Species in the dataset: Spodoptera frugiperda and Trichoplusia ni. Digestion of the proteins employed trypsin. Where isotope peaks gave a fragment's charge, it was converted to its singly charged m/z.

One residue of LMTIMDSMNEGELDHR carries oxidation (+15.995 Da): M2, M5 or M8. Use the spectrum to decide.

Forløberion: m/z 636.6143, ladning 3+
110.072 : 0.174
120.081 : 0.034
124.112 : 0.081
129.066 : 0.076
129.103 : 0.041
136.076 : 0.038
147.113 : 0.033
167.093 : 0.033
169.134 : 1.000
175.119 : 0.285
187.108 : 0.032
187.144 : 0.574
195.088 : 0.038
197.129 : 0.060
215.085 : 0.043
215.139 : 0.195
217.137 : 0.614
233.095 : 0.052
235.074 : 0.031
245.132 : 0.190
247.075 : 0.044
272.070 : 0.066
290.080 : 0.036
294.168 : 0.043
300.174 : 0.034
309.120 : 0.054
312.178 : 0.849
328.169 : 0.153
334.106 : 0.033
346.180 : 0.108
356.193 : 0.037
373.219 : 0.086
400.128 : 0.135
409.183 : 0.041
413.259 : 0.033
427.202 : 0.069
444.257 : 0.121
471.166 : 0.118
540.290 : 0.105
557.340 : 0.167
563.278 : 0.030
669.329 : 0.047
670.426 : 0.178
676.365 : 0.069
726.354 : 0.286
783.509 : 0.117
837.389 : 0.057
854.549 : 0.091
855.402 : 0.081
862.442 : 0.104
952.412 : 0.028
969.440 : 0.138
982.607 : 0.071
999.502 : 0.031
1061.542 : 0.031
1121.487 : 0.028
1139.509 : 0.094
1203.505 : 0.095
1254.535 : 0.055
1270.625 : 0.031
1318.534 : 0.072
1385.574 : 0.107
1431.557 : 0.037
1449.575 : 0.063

The observation of y10 at 1203.505 and y11 at 1318.534 is consistent with M8 and inconsistent with M5. The ion evidence from b2 at 245.132, b3 at 346.180 and y10 at 1203.505 matches a modified M8 and not a modification on M2. The location is M8: LMTIMDSM(ox)NEGELDHR.

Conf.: very strong, 98%
Labelled peaks:
* 110.072 = Imm-H
* 175.119 = y1
* 187.144 = internal TI-CO
* 197.129 = internal TI-H2O
* 215.085 = internal MT-H2O
* 215.139 = internal TI
* 217.137 = a2
* 233.095 = internal MT
* 235.074 = internal SM(ox)
* 245.132 = b2
* 247.075 = internal MD
* 294.168 = y2-H2O
* 312.178 = y2
* 328.169 = b3-H2O
* 334.106 = internal MDS
* 346.180 = b3
* 427.202 = y3
* 540.290 = y4
* 669.329 = y5
* 726.354 = y6
* 837.389 = y7-H2O
* 855.402 = y7
* 952.412 = y8-NH3
* 969.440 = y8
* 1139.509 = y10-CH4SO
* 1203.505 = y10
* 1254.535 = y11-CH4SO
* 1318.534 = y11
* 1385.574 = y12-CH4SO
* 1431.557 = y12-H2O
* 1449.575 = y12